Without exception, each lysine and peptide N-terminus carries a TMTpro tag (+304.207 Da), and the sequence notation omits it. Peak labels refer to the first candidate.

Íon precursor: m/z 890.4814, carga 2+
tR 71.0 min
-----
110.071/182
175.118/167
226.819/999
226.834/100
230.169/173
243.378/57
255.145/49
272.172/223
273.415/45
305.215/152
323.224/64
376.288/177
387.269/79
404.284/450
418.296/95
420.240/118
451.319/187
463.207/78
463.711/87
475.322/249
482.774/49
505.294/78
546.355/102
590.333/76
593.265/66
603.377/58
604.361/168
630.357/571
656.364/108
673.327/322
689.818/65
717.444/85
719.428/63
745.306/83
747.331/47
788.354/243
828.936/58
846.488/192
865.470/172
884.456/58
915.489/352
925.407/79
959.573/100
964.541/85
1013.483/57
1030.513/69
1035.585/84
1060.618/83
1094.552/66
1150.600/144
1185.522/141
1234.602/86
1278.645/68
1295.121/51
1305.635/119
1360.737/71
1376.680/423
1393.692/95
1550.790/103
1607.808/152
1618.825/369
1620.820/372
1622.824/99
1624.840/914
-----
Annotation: 175.118 y1, 387.269 y3, 630.357 y5, 915.489 y8, 1030.513 y9, 1234.602 y11, 1305.635 y12, 1376.680 y13, 404.284 b1, 475.322 b2, 546.355 b3, 603.377 b4, 865.470 b6, 964.541 b7, 1035.585 b8, 1150.600 b9, 1393.692 b11, 1013.483 y9-NH3, 376.288 a1, 305.215 tag ion
Candidates, best first: {"VAAGFDVADNEIVR": "secure"}
PTMs: only the fixed ones | Elemental formula: C72[13C]7H127N19[15N]2O25 | Calculated monoisotopic mass: 1778.9488 Da | Error: -0.3 ppm | Intensity explained: 35% | Bond coverage: 11 of 13 | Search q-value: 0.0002 | Residues the ladder does not order: N10-E11, I12-V13

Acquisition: Peptides were generated by digestion with trypsin. Acquisition was done on Orbitrap Fusion Lumos.